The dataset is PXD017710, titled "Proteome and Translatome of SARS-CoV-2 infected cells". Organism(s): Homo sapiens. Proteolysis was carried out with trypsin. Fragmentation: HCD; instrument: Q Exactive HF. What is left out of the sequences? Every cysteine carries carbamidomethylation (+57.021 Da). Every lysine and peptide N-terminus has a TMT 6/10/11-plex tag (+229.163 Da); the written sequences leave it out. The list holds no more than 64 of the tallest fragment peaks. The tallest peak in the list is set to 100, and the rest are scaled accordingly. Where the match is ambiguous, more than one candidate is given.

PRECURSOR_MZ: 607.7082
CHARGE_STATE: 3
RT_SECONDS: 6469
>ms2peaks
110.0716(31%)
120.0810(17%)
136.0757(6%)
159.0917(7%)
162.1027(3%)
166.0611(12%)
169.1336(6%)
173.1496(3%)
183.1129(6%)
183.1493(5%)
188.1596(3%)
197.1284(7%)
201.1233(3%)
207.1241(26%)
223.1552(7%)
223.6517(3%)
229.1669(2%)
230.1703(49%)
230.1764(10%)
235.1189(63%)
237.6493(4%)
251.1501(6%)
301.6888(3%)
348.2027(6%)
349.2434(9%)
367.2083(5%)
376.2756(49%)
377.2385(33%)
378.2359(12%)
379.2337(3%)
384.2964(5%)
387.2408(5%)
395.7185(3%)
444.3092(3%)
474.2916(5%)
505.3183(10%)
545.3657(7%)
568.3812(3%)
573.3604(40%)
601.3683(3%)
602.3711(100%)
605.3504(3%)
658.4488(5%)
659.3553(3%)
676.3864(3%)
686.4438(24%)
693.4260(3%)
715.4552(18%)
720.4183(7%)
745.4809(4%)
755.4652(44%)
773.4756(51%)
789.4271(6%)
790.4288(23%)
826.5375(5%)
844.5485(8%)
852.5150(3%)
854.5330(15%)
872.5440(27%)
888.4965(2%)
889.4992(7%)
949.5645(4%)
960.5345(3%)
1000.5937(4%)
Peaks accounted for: immonium H 110.0716; immonium F 120.0810; internal PV-CO 169.1336; internal IS-H2O 183.1129; internal PV 197.1284; internal IS 201.1233; internal PH-CO 207.1241; internal HL-CO 223.1552; tag ion 230.1703; internal PH 235.1189; internal HL 251.1501; y3 2+ 301.6888; internal PHL 348.2027; a1 349.2434; y1 376.2756; b1 377.2385; b2 474.2916; y2 505.3183; a3 545.3657; b3 573.3604; b9-H2O 2+ 601.3683; y3 602.3711; a4 658.4488; b4 686.4438; y4 715.4552; a5 745.4809; b5-H2O 755.4652; b5 773.4756; a6 844.5485; y5 852.5150; b6-H2O 854.5330; b6 872.5440; y6 949.5645
Interpretation: FPVISVPHLPEK
Confidence in the match: almost certain
Mods: only the fixed ones
Calculated monoisotopic mass: 1820.0966 Da
Mass error: +3.4 ppm
Matched intensity: 80%
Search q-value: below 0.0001
Source protein: Sorting nexin-18 (SNX18, Q96RF0)
Residues: 327-338
Species: Homo sapiens